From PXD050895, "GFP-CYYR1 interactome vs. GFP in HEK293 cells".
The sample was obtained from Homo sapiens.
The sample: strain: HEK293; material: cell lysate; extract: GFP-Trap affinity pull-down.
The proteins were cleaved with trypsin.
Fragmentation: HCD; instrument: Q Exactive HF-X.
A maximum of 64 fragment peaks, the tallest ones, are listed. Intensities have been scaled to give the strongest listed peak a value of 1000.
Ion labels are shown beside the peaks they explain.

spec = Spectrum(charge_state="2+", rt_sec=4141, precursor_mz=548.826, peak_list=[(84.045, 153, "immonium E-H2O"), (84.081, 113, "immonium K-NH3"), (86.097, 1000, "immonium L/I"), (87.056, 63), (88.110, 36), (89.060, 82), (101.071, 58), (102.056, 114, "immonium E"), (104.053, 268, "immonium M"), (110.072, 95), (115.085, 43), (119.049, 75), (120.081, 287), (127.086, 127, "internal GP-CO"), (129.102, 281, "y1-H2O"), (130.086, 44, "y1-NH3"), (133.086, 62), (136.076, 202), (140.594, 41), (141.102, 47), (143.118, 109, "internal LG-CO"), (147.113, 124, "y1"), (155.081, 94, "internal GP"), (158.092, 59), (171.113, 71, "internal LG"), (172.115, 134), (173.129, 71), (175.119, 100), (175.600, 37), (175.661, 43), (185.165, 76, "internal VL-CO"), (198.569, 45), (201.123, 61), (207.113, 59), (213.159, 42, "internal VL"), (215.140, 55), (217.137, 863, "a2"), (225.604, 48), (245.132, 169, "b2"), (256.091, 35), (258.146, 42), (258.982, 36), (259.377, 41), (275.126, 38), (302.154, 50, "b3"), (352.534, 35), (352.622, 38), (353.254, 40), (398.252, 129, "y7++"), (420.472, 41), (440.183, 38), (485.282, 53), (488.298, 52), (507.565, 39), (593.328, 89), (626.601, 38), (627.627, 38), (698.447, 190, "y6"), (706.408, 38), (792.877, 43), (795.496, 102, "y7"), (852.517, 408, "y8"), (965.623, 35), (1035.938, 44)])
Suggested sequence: MLGPPLEVLK (prob. 0.90)
Formula: C51H89N11O13S; Share of listed intensity explained: 63%; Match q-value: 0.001; Protein match: Serine/threonine-protein kinase greatwall (MASTL, Q96GX5); Precursor neutral mass: 1095.637 Da